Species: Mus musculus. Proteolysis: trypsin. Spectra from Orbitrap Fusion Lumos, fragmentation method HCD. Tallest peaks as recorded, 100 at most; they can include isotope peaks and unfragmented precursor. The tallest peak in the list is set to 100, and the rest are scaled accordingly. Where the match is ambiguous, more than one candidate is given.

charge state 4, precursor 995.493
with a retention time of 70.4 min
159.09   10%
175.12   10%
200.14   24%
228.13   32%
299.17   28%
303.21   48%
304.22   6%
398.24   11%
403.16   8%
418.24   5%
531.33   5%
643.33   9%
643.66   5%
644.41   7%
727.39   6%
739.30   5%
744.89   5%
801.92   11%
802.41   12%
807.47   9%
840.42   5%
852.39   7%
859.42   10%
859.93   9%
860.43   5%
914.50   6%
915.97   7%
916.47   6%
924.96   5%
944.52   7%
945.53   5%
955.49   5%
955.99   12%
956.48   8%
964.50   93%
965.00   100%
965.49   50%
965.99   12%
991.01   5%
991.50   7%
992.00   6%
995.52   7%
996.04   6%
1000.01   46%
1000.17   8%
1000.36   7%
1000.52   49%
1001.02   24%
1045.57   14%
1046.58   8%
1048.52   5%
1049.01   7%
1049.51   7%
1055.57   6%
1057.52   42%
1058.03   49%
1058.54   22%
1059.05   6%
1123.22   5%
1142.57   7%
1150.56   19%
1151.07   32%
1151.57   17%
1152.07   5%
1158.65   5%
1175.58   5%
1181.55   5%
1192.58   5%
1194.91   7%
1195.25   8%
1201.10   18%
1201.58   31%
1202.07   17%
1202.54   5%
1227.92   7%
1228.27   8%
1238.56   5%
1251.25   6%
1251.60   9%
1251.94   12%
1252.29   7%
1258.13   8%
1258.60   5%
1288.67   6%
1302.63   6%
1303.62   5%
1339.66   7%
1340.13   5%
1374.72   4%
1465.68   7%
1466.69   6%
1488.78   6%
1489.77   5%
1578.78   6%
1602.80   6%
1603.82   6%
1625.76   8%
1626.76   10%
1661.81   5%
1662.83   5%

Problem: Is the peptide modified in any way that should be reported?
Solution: Yes - carbamidomethylation on C12.

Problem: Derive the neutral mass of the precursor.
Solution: A neutral mass of 3977.943 Da follows from (m/z − 1.00728) × 4.

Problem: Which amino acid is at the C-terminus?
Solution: Arginine, symbol R.

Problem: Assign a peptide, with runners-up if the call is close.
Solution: NLAVTDIKAESC[Carbamidomethyl]YLTWDAPLDNGGSEITHYIIDKR [0.99]

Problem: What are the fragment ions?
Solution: 159.09 immonium W; 175.12 y1; 200.14 a2; 228.13 b2; 299.17 b3; 303.21 y2; 304.22 y2 13C; 398.24 b4; 403.16 int(TWD); 418.24 y3; 531.33 y4; 643.33 y17^3; 643.66 y17^3 13C; 644.41 y5; 727.39 b7; 744.89 y13^2; 801.92 y14^2; 802.41 y14^2 13C; 807.47 y6; 840.42 b15^2; 859.42 y15^2; 859.93 y15^2 13C; 860.43 y15^2 13C2; 915.97 y16^2; 916.47 y16^2 13C; 944.52 y7; 945.53 y7 13C; 955.49 y17-H2O^2; 955.99 y17-NH3^2; 964.50 y17^2; 965.00 y17^2 13C; 991.01 precursor-H2O^4; 991.50 y18-NH3^2; 992.00 y18-NH3^2 13C; 1000.01 y18^2; 1000.52 y18^2 13C; 1001.02 y18^2 13C2; 1045.57 y8; 1046.58 y8 13C; 1048.52 y19-H2O^2; 1055.57 b10; 1057.52 y19^2; 1058.03 y19^2 13C; 1150.56 y20^2; 1151.07 y20^2 13C; 1151.57 y20^2 13C2; 1152.07 y20^2 13C3; 1158.65 y9; 1192.58 y21-NH3^2; 1201.10 y21^2; 1302.63 b12; 1303.62 b12 13C; 1374.72 y11; 1465.68 b13; 1466.69 b13 13C; 1488.78 y13; 1578.78 b14; 1602.80 y14; 1626.76 y28^2; 1661.81 b15-H2O